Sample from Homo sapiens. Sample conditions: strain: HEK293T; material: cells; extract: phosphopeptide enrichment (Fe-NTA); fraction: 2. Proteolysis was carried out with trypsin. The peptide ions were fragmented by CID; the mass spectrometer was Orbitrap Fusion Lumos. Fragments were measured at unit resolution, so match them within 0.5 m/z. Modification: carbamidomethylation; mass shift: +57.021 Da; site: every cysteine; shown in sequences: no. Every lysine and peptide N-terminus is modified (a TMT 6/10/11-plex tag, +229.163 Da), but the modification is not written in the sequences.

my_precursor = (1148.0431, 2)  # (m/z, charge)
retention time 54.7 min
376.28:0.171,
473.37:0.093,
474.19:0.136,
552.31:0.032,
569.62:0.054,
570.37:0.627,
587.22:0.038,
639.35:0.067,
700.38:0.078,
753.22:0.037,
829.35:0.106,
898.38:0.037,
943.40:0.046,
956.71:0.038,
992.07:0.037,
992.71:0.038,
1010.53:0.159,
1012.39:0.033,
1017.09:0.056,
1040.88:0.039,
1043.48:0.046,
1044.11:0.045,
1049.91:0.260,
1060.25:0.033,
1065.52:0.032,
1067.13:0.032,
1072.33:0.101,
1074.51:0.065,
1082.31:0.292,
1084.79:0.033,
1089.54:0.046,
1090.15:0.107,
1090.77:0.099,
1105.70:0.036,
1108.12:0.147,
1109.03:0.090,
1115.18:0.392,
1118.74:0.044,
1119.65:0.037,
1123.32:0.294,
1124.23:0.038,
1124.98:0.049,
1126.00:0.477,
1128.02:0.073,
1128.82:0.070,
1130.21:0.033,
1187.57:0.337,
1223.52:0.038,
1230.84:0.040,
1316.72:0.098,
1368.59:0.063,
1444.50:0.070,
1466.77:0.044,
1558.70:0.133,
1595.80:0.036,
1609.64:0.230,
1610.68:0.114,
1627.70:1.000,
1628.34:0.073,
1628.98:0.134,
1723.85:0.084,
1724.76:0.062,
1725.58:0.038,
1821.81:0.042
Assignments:
y1+	376.28
y2+	473.37
y3+	570.37
y8+	1223.52
y10+	1466.77
y11+	1595.80
b2+	474.19
b3+	587.22
b4+	700.38
b5+	829.35
b6+	943.40
b7+	1072.33
b8+	1187.57
b9+	1316.72
b11+	1558.70
y3-H2O+	552.31
y4-H3PO4+	639.35
y7-H3PO4+	1010.53
y10-H3PO4+	1368.59
y13-H3PO4+	1723.85
b12-H3PO4+	1627.70
b13-H3PO4+	1724.76
Assignment: EDILENEDEQNS(+79.97)PPK
P(correct): 0.99
Close rivals: -
Chemical formula: C88[13C]8H154N21[15N]2O39P
Calculated monoisotopic mass: 2294.0721 Da
Mass error: -0.2 ppm
Explained intensity: 47%
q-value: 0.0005
Source protein: Sister chromatid cohesion protein PDS5 homolog B (PDS5B, Q9NTI5)
Organism: Homo sapiens
Precursor neutral mass: 2294.072 Da
Residues the ladder does not order: E1-D2, Q10-N11